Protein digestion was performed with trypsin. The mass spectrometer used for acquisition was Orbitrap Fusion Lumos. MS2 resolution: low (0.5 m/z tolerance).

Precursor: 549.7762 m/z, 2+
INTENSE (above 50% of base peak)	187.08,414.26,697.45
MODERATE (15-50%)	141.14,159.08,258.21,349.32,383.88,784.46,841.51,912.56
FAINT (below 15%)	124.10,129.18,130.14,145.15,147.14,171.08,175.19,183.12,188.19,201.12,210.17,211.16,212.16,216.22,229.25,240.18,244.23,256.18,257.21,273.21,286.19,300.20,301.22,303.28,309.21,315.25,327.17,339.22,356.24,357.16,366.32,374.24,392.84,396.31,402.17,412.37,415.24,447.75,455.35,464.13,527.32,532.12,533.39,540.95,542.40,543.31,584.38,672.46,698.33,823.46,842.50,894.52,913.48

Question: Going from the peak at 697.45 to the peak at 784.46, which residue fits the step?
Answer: The residue mass of serine (S) is 87.03, which matches the gap of 87.01.

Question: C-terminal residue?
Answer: R = arginine.

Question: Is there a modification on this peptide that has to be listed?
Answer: No, none.

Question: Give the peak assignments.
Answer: 175.19: y(1) +R, 697.45: y(5), 349.32: y(5) 2+, 784.46: y(6) +S, 392.84: y(6) 2+, 912.56: y(7) +K, 187.08: b(2) +GE, 315.25: b(3) +K, 402.17: b(4) +S, 533.39: y(4)-NH3, 383.88: y(6)-H2O 2+, 894.52: y(7)-H2O, 159.08: a(2), 374.24: a(4), 540.95: p-H2O 2+, 698.33: y(5) iso1, 913.48: y(7) iso1

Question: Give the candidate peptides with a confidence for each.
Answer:
1. GEKSFTHHR: 0.95

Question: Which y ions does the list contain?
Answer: y1, y5, y6 and y7.

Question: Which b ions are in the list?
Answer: b2, b3 and b4.

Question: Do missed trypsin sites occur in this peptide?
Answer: Count: 1. Location: after K3.

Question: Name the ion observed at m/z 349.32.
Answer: m/z 349.32, ion y(5) 2+, the last 5 residues (FTHHR), charge 2+.